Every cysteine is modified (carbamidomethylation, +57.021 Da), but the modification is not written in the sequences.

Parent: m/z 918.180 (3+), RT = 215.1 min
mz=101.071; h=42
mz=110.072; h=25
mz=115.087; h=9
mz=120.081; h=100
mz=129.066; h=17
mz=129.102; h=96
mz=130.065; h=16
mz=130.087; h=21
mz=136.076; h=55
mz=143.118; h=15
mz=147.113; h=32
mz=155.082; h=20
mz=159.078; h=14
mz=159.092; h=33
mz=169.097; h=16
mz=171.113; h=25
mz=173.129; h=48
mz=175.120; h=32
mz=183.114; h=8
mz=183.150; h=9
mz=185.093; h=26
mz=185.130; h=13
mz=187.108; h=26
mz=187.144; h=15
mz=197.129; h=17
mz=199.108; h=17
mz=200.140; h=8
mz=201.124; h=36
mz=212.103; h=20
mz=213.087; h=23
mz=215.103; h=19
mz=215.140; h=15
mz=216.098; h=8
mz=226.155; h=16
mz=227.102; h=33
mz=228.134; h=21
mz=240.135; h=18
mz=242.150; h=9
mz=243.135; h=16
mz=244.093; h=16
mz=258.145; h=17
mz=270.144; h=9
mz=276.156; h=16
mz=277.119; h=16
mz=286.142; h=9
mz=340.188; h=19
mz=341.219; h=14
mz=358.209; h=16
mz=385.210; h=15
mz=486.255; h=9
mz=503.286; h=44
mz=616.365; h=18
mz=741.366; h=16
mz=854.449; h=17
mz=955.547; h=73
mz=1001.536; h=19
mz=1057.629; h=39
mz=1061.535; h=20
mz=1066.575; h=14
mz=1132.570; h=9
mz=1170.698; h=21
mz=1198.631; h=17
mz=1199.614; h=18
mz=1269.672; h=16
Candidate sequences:
  KVSVTLASTLGLVDVADQPELINLEK [90%]
Molecular formula: C122H210N30O41; Calculated mass: 2751.5270 Da; Cleavages seen: 8 of 25; Source protein: Microtubule-actin cross-linking factor 1, isoforms 1/2/3/4/5 (MACF1, Q9UPN3); Protein positions: 2424-2449; Protein's organism: Homo sapiens; Order taken from the database: K1-G11, L12-V15, D17-Q18, P19-L21, N23-L24
Peak assignments:
| m/z | ion |
|---|---|
| 147.113 | y1 |
| 276.156 | y2 |
| 503.286 | y4 |
| 616.365 | y5 |
| 955.547 | y8 |
| 1198.631 | y10 |
| 1269.672 | y11 |
| 1057.629 | b11 |
| 129.102 | y1-18 |
| 130.087 | y1-17 |
| 258.145 | y2-18 |
| 130.065 | y2-17^2+ |
| 486.255 | y4-17 |
| 1066.575 | y9-17 |
| 341.219 | b7-18^2+ |
| 286.142 | internal DVA |
| 340.188 | internal PEL |
| 385.210 | internal GLVD |
| 101.071 | Q immonium |

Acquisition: Species: Homo sapiens. Conditions of this sample: material: peripheral blood mononuclear cells; treatment: untreated control; extract: nuclear proteins; method: Q Exactive LC-MS/MS. Proteolytic enzyme: trypsin. The data were collected using HCD fragmentation.